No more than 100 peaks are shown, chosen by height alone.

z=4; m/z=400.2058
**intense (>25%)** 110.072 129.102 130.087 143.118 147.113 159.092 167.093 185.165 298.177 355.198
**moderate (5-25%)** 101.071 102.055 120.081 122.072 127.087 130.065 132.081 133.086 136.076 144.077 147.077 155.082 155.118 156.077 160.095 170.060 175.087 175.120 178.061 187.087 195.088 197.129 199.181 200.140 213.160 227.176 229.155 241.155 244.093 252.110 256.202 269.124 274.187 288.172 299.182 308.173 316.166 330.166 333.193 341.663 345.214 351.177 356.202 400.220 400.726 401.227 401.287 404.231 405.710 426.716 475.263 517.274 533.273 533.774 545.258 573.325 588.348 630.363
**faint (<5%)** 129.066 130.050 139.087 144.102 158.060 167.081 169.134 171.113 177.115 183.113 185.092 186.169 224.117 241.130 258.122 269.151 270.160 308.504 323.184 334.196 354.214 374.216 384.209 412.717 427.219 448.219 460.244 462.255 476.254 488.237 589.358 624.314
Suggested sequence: LGHGVH(+57.02)HGVNEAWK (0.45); or LGHGVHH(+57.02)GVNEAWK (0.10); or (+57.02)-LGHGVHHGVNEAWK (0.10); or LGH(+57.02)GVHHGVNEAWK (0.05); or something unlisted (0.30)
Peak assignments for the first candidate:
102.055: Imm-E
110.072: Imm-H
129.102: y1-18
130.087: y1-17
143.118: a2
147.113: y1
159.092: Imm-W
160.095: Imm-W iso1
171.113: b2
252.110: internal GHG
308.173: b3
316.166: y2-17
333.193: y2
334.196: y2 iso1
351.177: internal GVH(+57.02)
404.231: y3
426.716: b8(2+)
427.219: b8(2+) iso1
476.254: b9(2+)
488.237: internal HGVH(+57.02)
533.273: y4
624.314: b12-18(2+)

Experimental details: Organism: Homo sapiens. Experimental condition: material: skin stratum corneum (tape strip); clinical group: actinic keratosis lesion. Digestion of the proteins employed trypsin. Mass spectrometer Q Exactive, fragmentation HCD.